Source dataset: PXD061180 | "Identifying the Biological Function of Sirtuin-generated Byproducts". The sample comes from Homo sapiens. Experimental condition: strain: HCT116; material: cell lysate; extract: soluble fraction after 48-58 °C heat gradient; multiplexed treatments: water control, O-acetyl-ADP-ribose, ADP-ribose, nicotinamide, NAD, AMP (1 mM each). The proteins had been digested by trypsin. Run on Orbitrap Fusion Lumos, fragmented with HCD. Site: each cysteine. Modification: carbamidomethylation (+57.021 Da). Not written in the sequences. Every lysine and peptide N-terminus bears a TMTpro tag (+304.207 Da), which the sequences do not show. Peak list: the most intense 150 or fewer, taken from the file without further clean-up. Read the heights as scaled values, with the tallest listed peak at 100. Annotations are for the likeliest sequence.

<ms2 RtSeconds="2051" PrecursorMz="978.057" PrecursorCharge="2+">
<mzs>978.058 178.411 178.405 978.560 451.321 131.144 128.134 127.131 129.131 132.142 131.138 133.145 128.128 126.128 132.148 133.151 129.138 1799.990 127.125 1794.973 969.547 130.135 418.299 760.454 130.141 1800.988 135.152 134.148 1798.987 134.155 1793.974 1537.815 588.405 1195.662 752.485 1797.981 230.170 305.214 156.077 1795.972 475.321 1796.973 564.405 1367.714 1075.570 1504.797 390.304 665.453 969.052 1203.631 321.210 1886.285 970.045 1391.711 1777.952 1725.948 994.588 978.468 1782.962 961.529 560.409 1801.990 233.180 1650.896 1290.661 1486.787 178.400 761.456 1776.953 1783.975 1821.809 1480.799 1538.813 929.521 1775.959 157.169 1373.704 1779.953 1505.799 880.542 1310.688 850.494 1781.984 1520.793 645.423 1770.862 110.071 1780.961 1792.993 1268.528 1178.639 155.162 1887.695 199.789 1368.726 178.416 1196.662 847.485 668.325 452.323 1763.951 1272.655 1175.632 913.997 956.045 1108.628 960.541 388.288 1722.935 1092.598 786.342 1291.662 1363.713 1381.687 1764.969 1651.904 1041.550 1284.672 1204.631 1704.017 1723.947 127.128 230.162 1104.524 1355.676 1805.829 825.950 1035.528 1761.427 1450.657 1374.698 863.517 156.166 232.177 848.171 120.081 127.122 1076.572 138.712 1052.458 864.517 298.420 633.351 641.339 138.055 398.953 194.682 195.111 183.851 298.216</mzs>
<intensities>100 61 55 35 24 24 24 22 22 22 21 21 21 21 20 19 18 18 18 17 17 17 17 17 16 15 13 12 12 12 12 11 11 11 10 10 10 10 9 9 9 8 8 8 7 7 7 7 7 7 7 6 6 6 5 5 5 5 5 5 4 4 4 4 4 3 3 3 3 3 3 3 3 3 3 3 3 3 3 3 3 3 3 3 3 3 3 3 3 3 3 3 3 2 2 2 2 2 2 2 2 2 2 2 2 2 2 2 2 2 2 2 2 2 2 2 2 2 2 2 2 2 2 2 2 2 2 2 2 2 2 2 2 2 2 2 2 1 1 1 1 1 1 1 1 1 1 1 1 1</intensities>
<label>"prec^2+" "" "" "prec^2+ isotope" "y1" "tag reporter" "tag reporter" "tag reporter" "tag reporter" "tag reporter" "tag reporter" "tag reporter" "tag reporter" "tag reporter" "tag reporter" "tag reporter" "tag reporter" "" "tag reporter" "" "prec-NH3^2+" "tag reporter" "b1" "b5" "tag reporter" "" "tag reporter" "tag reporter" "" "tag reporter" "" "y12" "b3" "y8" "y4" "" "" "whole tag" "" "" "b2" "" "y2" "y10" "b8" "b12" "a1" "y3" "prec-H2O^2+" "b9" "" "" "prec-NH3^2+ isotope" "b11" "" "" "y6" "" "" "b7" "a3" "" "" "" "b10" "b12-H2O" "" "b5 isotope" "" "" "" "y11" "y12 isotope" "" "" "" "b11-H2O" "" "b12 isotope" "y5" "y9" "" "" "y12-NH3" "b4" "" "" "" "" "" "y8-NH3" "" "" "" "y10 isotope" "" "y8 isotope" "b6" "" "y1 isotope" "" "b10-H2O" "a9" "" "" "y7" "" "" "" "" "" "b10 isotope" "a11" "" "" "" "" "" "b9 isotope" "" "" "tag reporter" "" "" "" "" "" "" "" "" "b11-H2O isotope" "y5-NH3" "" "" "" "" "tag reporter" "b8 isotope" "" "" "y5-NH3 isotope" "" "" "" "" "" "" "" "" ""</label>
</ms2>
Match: LGLGDSNNQSTLK
Match probability: 0.99
Modifications: only the fixed ones
Elemental formula: C71[13C]14H145N19[15N]4O28
Explained intensity: 66%
Cleavages seen: 12 of 12
Protein: Probable E3 ubiquitin-protein ligase HERC1 (HERC1, Q15751)
Position in protein: 435-447
Measured neutral mass: 1954.099 Da
Order taken from the database: none